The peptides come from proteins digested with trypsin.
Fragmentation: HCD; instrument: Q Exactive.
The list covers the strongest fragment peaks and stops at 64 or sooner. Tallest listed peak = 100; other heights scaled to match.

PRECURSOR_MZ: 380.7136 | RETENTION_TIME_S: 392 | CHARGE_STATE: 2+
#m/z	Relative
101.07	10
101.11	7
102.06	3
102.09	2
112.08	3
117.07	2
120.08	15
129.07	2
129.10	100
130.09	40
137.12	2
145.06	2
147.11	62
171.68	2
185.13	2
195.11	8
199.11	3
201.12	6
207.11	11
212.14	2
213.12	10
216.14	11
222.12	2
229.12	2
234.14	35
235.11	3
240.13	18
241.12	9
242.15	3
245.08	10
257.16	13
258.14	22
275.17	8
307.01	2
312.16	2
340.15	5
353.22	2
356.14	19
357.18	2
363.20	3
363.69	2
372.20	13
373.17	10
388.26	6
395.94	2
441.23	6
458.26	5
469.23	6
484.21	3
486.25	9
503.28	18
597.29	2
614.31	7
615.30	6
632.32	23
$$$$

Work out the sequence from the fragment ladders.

The precursor has m/z 380.7136 and charge 2+, which gives a neutral mass of 759.413 Da.

y ladder, read from the C-terminal end, beginning with water plus a proton (19.018):
y1 147.11: +128.09 = K
y2 275.17: +128.06 = Q
y3 388.26: +113.09 = L/I
y4 503.28: +115.02 = D
The gap from the last y ion to the whole peptide (MH+) is 257.14, which corresponds to maybe E + K, or R + T; order not shown

From a start of one proton (1.007), the b ions read from the N-terminal end:
b2 145.06: +144.05 = maybe G + S; order not shown
b3 258.14: +113.08 = L/I
b4 373.17: +115.03 = D
b5 486.25: +113.08 = L/I
b6 614.31: +128.06 = Q
Last b ion to MH+ minus water: 128.10 = K

That gives (144.05 Da)LDLQK; these steps do not settle the rest. L stands for leucine or isoleucine, which have the same mass.

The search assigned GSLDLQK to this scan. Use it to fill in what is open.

144.05 Da is GS, whose residues add up to 144.053.
The peptide's calculated mass is 759.413 Da.

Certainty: 90%
Interpreted peaks:
- Q immonium, 101.07
- K immonium, 101.11
- a2, 117.07
- y1-18, 129.10
- y1-17, 130.09
- b2, 145.06
- y1, 147.11
- b3-18, 240.13
- y2-18, 257.16
- b3, 258.14
- y2, 275.17
- internal DLQ, 357.18
- p-17^2, 372.20
- b4, 373.17
- y3, 388.26
- a5, 458.26
- b5, 486.25
- y4, 503.28
- b6-17, 597.29
- b6, 614.31